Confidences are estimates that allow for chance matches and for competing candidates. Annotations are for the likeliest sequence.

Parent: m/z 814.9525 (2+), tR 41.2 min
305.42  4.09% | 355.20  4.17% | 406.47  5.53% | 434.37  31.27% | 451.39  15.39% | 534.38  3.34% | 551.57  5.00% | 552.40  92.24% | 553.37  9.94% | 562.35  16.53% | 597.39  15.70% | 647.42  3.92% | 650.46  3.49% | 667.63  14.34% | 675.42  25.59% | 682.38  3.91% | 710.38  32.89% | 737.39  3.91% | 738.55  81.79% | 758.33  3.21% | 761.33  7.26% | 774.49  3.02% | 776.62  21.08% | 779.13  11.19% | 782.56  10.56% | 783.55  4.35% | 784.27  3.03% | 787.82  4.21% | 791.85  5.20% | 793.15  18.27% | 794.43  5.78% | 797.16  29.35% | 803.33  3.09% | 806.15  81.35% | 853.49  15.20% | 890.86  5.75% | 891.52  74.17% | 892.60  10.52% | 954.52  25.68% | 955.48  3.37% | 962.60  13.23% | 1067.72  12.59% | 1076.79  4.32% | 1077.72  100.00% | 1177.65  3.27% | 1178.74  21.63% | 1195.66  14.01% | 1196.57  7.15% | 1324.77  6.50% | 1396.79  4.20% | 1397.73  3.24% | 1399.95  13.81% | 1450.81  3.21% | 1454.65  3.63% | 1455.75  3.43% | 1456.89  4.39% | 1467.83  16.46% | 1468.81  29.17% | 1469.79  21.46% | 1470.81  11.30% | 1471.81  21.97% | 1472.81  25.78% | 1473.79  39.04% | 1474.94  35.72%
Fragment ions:
- 406.47: a1
- 434.37: b1
- 451.39: y1
- 552.40: y2
- 553.37: y2 iso1
- 562.35: b2
- 647.42: a3
- 650.46: y3-NH3
- 667.63: y3
- 675.42: b3
- 738.55: y4
- 776.62: b4
- 806.15: prec-H2O++
- 853.49: y5
- 891.52: b5
- 892.60: b5 iso1
- 954.52: y6
- 955.48: y6 iso1
- 962.60: b6
- 1067.72: y7
- 1077.72: b7
- 1177.65: y8-H2O
- 1178.74: b8 or y8-NH3
- 1195.66: y8
- 1196.57: y8 iso1
Putative peptide: (tmtpro)-EQLTDADTK(tmtpro)
Estimated confidence: confident
Modified residues: a TMTpro tag on the N-terminus and a TMTpro tag on K9 | Formula: C57[13C]14H119N13[15N]4O25 | Theoretical neutral mass: 1627.8914 Da | Mass error: -0.6 ppm | Bond coverage: 8 of 8 | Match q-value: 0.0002 | Protein: Bromodomain adjacent to zinc finger domain protein 1A (BAZ1A, Q9NRL2) | Residues: 495-503 | Organism: Homo sapiens | Neutral mass: 1627.890 Da | Order not shown by the fragments: none

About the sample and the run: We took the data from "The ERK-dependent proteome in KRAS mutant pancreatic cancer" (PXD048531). The material is from Homo sapiens. Sample details: material: cultured cells; health: pancreatic ductal adenocarcinoma (KRAS mutant); extract: total peptides (global proteome); multiplexed conditions: SCH772984 1 uM vs vehicle (DMSO), 1 h and 24 h; fraction: 8. Enzyme used for proteolysis: trypsin. Instrument and fragmentation method: Orbitrap Fusion Lumos, CID. MS2 resolution: low (0.5 m/z tolerance).